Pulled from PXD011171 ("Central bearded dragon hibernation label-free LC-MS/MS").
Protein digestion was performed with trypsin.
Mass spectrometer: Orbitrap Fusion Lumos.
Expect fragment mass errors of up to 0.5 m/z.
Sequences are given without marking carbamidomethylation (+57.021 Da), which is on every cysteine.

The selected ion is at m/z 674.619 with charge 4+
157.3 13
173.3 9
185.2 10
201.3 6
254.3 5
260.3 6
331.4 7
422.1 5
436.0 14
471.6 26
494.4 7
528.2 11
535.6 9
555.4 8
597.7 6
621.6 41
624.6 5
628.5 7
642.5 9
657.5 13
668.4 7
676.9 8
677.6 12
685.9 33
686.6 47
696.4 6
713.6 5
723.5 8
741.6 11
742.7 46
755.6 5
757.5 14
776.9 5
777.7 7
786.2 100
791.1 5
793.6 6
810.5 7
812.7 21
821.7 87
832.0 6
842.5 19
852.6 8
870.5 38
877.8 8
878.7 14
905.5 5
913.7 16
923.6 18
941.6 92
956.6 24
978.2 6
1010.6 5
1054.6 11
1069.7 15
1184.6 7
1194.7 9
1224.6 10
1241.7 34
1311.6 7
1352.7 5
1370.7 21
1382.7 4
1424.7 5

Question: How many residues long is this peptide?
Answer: 25 residues.

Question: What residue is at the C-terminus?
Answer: That is lysine (K).

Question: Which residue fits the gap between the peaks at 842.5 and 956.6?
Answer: Gap 114.1: asparagine (N), residue mass 114.0.

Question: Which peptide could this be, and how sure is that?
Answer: AIEKLSVEALASLEGDLNGKYYALK
ID confidence: near certain, 99%

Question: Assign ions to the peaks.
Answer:
786.2: y14(2+)
941.6: b9
821.7: y15(2+)
742.7: y13(2+)
621.6: y11(2+)
870.5: b8 or b17(2+)
1241.7: y11
685.9: y12(2+)
471.6: b9(2+)
956.6: y8
1370.7: y12
842.5: y7
923.6: b9-H2O
913.7: y17(2+)
1069.7: y9
436.0: b8(2+)
157.3: a2
657.5: y5
528.2: b10(2+)
1054.6: b10
741.6: b7
1224.6: y11-NH3
185.2: b2
535.6: y9(2+)
642.5: b6
1194.7: b12-H2O
676.9: y12-H2O(2+)
555.4: b5
723.5: b7-H2O
852.6: b8-H2O
1184.6: y10
494.4: y4
331.4: y3
978.2: y18(2+)
260.3: y2
776.9: y14-H2O(2+)
1352.7: y12-H2O
713.6: a7

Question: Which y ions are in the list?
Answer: y2, y3, y4, y5, y7, y8, y9, y10, y11, y12, y13, y14, y15, y17 and y18.

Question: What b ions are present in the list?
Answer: b2, b5, b6, b7, b8, b9 and b10.